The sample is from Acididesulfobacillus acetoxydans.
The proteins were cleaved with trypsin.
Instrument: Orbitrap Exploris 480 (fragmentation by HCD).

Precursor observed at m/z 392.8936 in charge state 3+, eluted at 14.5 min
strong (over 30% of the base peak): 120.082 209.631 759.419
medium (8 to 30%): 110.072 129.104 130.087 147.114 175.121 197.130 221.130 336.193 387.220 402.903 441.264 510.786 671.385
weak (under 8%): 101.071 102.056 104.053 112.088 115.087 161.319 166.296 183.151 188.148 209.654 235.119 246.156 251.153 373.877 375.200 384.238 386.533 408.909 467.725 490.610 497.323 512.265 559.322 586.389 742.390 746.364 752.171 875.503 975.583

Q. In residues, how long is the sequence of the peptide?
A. Peptide length = 10 residues.

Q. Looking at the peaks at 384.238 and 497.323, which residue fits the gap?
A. For a gap of 113.085, the match is leucine or isoleucine (L/I), with residue mass 113.084.

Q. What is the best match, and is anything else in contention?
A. RLGGIFDSRR (confidence 98%)

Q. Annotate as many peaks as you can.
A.
112.088,R-NH3 immonium
120.082,F immonium
175.121,y1
209.631,y3++
384.238,b4
387.220,prec-NH3+++
497.323,b5
510.786,y9++
742.390,b7-NH3
759.419,b7